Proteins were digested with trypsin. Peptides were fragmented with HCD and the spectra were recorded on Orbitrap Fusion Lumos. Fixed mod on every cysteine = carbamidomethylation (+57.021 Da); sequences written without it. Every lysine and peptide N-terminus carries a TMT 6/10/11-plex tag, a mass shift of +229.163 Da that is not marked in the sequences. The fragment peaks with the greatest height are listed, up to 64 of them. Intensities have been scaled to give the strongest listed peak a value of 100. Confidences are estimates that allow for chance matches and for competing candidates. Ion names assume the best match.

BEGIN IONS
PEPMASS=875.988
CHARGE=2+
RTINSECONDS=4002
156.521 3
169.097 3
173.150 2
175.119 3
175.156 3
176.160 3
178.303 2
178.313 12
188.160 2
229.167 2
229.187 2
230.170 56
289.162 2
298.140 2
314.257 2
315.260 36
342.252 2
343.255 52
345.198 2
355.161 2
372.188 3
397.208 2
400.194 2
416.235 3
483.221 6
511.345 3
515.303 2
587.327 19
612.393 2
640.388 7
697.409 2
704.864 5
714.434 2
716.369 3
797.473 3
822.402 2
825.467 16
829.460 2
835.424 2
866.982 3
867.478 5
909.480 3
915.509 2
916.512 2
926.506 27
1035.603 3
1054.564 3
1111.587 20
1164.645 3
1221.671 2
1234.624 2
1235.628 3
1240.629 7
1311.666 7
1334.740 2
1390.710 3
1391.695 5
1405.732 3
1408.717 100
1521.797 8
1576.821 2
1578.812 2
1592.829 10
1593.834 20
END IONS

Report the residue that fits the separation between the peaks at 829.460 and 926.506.
A difference of 97.046 is observed; it matches proline (P), residue mass 97.053.

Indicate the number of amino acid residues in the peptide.
Peptide length = 15 residues.

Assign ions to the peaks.
175.119 -> y1, 289.162 -> y3, 587.327 -> y6, 716.369 -> y7, 829.460 -> y8, 926.506 -> y9, 1054.564 -> y10, 1111.587 -> y11, 1240.629 -> y12, 1311.666 -> y13, 1408.717 -> y14, 704.864 -> y14++, 343.255 -> b1, 511.345 -> b3, 640.388 -> b4, 697.409 -> b5, 825.467 -> b6, 1035.603 -> b8, 1164.645 -> b9, 1221.671 -> b10, 400.194 -> y4-NH3, 909.480 -> y9-NH3, 1390.710 -> y14-H2O, 1391.695 -> y14-NH3, 315.260 -> a1, 612.393 -> a4, 797.473 -> a6, 866.982 -> p-H2O++, 867.478 -> p-NH3++, 169.097 -> int. PA, 298.140 -> int. PAE, 355.161 -> int. PAEG, 397.208 -> int. PLEG, 483.221 -> int. PAEGQ, 230.170 -> tag ion

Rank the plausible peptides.
LPAEGQPLEGLQGGR
Confidence in the match: confident

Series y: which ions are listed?
y1, y3, y6, y7, y8, y9, y10, y11, y12, y13 and y14.

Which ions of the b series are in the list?
b1, b3, b4, b5, b6, b8, b9 and b10.

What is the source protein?
Prolyl endopeptidase (C24_LOCUS4033, A0A5S9WNP3), residues 450 to 464; the same sequence is also encoded elsewhere (other genes: 4).